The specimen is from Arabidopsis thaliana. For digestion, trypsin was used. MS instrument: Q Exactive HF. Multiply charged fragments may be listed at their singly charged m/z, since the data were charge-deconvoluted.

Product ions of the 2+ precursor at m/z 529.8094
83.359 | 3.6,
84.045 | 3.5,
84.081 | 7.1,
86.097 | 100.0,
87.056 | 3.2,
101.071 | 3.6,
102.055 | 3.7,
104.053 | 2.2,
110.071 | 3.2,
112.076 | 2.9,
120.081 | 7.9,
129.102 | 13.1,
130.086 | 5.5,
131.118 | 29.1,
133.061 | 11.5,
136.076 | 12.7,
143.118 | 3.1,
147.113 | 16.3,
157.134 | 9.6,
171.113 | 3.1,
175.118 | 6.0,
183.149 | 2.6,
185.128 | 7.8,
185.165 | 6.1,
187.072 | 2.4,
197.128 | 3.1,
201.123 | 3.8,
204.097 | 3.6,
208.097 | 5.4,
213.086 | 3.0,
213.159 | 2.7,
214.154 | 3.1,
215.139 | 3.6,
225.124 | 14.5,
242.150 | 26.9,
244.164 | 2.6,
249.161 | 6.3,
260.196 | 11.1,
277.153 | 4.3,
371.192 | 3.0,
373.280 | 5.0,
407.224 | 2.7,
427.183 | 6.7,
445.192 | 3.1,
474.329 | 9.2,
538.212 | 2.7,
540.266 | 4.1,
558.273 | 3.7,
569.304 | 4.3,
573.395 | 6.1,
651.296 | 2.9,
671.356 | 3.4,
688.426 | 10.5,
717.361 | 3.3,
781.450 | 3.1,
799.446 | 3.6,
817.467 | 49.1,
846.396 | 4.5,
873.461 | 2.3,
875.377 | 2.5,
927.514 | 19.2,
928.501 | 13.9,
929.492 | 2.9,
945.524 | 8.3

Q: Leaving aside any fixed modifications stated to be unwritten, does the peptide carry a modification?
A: No.

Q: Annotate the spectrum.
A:
84.045,imm. E-H2O
84.081,imm. K-NH3
86.097,imm. L/I
101.071,imm. Q
102.055,imm. E
129.102,y1-H2O
130.086,y1-NH3
147.113,y1
197.128,internal TL-H2O
201.123,internal VT
214.154,a2
215.139,internal TL
225.124,b2-NH3
242.150,b2
260.196,y2
371.192,b3
373.280,y3
445.192,internal EDVT
474.329,y4
573.395,y5
688.426,y6
799.446,y7-H2O
817.467,y7
927.514,y8-H2O
928.501,y8-NH3
945.524,y8

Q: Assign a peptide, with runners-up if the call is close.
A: LQEDVTLLK
P(correct): 0.99

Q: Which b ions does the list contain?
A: b2 and b3.

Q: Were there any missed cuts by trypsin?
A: There are none.